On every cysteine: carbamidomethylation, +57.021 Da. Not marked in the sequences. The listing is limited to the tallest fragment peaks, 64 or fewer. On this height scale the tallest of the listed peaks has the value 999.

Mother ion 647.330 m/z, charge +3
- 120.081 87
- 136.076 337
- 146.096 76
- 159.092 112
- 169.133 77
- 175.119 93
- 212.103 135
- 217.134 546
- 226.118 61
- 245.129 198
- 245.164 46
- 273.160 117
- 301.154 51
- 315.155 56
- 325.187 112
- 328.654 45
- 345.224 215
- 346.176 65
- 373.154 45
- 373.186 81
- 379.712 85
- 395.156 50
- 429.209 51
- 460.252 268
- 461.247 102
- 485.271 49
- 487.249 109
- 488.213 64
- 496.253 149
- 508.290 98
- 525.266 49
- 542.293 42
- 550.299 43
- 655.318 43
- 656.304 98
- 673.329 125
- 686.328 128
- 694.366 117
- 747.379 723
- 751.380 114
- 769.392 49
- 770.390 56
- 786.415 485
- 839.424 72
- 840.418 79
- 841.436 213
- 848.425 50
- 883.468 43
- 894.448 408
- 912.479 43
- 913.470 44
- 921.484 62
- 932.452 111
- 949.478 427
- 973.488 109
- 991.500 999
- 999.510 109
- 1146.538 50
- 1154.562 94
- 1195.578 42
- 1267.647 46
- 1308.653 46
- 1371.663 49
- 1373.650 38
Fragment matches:
ion	m/z
y1 +R	175.119
y3 +AV	345.224
y4 +Y	508.290
y5 +W	694.366
y6 +F	841.436
y7 +A	912.479
y8 +S	999.510
y9 +M(ox)	1146.538
y11 +PQ	1371.663
y11 2+	686.328
y14 2+ +PNI	848.425
b2 +IM	245.129
y14-H2O 2+	839.424
a2	217.134
internal PNI	325.187
internal PQM(ox)	373.154
internal PNIPQ	550.299
imm F	120.081
imm Y	136.076
imm W	159.092
Call: IMPNIPQM(ox)SAFWYAVR - 90%
Chemical formula: C90H134N22O22S2
Calculated monoisotopic mass: 1938.9484 Da
Share of listed intensity explained: 31%
Backbone bonds with an ion: 10 of 15
Observed mass: 1938.968 Da
Termini: one end was not made by the enzyme

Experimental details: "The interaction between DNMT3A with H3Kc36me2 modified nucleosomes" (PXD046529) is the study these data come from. organism=Homo sapiens. Sample details: material: recombinant DNMT3A1 (1-427) in complex with H3Kc36me2 nucleosomes; treatment: EDC/sulfo-NHS cross-linking; extract: gel bands above DNMT3A1 1-427, tryptic digest. Protein digestion was performed with trypsin. MS instrument: Orbitrap Fusion Lumos.